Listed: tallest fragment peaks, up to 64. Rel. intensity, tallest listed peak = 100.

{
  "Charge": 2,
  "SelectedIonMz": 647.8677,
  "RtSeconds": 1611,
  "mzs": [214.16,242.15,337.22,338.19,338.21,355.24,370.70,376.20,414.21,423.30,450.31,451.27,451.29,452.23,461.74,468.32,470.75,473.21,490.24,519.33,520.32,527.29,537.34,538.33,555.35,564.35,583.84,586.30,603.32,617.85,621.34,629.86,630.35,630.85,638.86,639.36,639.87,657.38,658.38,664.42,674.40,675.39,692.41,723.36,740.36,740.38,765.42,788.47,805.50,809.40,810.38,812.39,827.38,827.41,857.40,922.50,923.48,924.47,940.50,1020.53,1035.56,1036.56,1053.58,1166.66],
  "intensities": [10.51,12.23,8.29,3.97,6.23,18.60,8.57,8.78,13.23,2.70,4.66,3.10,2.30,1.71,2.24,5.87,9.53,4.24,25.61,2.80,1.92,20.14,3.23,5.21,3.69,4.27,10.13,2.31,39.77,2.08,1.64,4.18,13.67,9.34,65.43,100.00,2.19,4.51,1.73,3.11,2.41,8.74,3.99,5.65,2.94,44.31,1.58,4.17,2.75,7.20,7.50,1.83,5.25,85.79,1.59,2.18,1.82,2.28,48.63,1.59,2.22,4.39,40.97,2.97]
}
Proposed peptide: QILLSHLNSNR 99%
Chemical formula: C55H95N19O17; Precursor mass error: +4.3 ppm; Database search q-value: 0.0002; Neutral mass: 1293.721 Da
Labelled peaks:
a2	214.16
b2	242.15
b3-H2O	337.22
internal LSH	338.19
b3-NH3	338.21
b3	355.24
y6++	370.70
y3	376.20
y7++	414.21
b4-H2O	450.31
b8-H2O++	451.27
b4-NH3	451.29
internal SHLN	452.23
b4	468.32
y8++	470.75
y4-NH3	473.21
y4	490.24
y9++	527.29
b5-H2O	537.34
b5-NH3	538.33
b5	555.35
y10++	583.84
y5-NH3	586.30
y5	603.32
precursor-H2O++	638.86
precursor-NH3++	639.36
a6	664.42
b6-H2O	674.40
b6-NH3	675.39
b6	692.41
y6-NH3	723.36
y6	740.38
b7-NH3	788.47
b7	805.50
y7-H2O	809.40
y7-NH3	810.38
y7	827.41
y8-H2O	922.50
y8-NH3	923.48
y8	940.50
y9-H2O	1035.56
y9-NH3	1036.56
y9	1053.58
y10	1166.66

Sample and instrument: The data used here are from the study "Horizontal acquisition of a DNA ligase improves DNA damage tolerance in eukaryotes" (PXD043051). The sample was taken from Adineta vaga. Sample details: material: whole animal soluble protein extract. The proteins were cleaved with trypsin. The instrument used was timsTOF Pro.